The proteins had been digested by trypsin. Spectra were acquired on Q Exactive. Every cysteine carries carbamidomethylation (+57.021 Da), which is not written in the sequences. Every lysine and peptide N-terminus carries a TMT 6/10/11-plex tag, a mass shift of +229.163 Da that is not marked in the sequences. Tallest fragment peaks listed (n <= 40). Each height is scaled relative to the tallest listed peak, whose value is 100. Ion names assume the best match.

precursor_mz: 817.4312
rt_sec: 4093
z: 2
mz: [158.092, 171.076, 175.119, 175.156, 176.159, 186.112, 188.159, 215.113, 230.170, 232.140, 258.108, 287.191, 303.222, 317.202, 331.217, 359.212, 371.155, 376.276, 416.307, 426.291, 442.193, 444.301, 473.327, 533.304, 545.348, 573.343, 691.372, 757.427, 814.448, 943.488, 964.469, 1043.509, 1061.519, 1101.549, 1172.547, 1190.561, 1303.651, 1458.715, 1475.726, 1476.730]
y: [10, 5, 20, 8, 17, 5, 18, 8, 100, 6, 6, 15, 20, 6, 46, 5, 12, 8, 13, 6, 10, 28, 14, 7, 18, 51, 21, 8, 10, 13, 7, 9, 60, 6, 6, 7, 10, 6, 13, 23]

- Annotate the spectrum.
  m/z 175.12: y1 +R
m/z 232.14: y2 +G
m/z 533.30: y5 +TSL
m/z 691.37: y7 +AS
m/z 964.47: y10 +SGE
m/z 1061.52: y11 +P
m/z 1190.56: y12 +E
m/z 1303.65: y13 +L
m/z 331.22: b1 +T
m/z 444.30: b2 +L
m/z 573.34: b3 +E
m/z 757.43: b5 +PS
m/z 814.45: b6 +G
m/z 943.49: b7 +E
m/z 158.09: y1-NH3
m/z 215.11: y2-NH3
m/z 1043.51: y11-H2O
m/z 1172.55: y12-H2O
m/z 426.29: b2-H2O
m/z 303.22: a1
m/z 416.31: a2
m/z 545.35: a3
m/z 258.11: internal GEA
m/z 371.16: internal EPSG
m/z 442.19: internal PSGEA
m/z 230.17: whole tag

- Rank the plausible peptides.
  TLEPSGEASTSLGR
Assignment confidence: high
Also possible: -